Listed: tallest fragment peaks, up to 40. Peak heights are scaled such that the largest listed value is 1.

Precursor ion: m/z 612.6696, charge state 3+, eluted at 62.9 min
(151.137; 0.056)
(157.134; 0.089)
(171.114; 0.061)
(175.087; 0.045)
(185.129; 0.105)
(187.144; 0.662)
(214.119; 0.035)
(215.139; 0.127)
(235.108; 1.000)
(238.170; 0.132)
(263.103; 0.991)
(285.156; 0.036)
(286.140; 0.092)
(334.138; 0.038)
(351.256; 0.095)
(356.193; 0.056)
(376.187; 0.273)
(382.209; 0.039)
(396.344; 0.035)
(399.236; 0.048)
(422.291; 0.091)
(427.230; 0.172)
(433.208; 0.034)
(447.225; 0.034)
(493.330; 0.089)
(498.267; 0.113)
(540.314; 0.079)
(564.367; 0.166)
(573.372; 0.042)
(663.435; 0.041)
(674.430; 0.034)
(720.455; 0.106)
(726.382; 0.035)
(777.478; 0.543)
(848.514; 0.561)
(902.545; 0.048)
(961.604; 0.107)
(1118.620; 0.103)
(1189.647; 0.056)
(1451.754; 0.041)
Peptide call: TIAVDFASEDIYDK[Label:2H(4)]IK[Label:2H(4)]
Estimated probability: 0.90
Also possible: none in contention
Elemental formula: C83H122[2H]8N18O28; Calculated mass: 1834.9804 Da; Share of listed intensity explained: 18%; Cleavages seen: 8 of 15; From protein: Very-long-chain 3-oxoacyl-CoA reductase (HSD17B12, Q53GQ0); Protein positions: 104-119; Species: Homo sapiens; Order taken from the database: T1-I2, A3-V4, D5-F6, S8-E9, D10-I11, Y12-D13, K14-I15
Labelled peaks:
a(2)+ 187.144
b(2)+ 215.139
y(9)+ 1118.620
y(1)+ 151.137
y(10)+ 1189.647
y(7)+ 902.545
y(12)+ 1451.754
y(12)++ 726.382
y(3)+ 396.344
y(5)+ 674.430

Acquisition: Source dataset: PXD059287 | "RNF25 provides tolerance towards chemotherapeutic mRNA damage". The origin of the sample is Homo sapiens. Recorded for this sample: strain: HAP1; material: cells; dose: 5 µM; time: 4 hours; extract: diGly (ubiquitin remnant) peptide enrichment. Digestion: trypsin. Note that the data were acquired on Q Exactive Plus with HCD fragmentation.